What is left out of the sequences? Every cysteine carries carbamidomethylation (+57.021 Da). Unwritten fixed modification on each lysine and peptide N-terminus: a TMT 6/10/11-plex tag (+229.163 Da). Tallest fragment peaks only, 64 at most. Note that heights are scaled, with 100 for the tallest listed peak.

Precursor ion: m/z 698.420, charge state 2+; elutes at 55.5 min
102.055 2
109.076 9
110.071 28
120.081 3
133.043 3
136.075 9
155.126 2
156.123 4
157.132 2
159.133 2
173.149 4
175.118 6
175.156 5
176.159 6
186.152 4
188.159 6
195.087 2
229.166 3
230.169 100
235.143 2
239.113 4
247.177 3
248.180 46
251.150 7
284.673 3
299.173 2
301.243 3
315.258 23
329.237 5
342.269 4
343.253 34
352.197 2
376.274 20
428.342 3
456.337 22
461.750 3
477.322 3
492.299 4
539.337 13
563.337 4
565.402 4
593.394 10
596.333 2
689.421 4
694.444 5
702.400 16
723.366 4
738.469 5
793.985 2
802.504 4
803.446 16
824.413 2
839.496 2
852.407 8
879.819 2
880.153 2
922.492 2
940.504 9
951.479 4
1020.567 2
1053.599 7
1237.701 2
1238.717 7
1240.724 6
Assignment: ILHTYYK
Estimated confidence: 0.99
Chemical formula: C62[13C]8H108N12[15N]2O15 | Monoisotopic mass: 1394.8328 Da | Share of listed intensity explained: 64% | Source protein: Eukaryotic translation initiation factor 3 subunit C (Eif3c, Q8R1B4) | Organism: Mus musculus | Neutral mass: 1394.825 Da | Residues the ladder does not order: none
Peaks accounted for: H immonium = 110.071, Y immonium = 136.075, intact tag = 230.169, internal HT = 239.113, internal LH = 251.150, a_1 = 315.258, b_1 = 343.253, internal LHT = 352.197, y_1 = 376.274, a_2 = 428.342, b_2 = 456.337, y_5-H2O++ = 461.750, y_2 = 539.337, a_3 = 565.402, b_3 = 593.394, prec-H2O++ = 689.421, b_4 = 694.444, y_3 = 702.400, y_4 = 803.446, b_5-H2O = 839.496, y_5-H2O = 922.492, y_5 = 940.504, b_6 = 1020.567, y_6 = 1053.599

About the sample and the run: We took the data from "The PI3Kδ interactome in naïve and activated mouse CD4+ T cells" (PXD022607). organism=Mus musculus. Experimental condition: material: CD4+ T cell blasts; extract: streptavidin affinity purification; mixed: p110δ-AviTag vs control pull-down, unstimulated vs TCR-stimulated. Enzymatic digestion was performed using trypsin. These are HCD spectra acquired on Q Exactive Plus.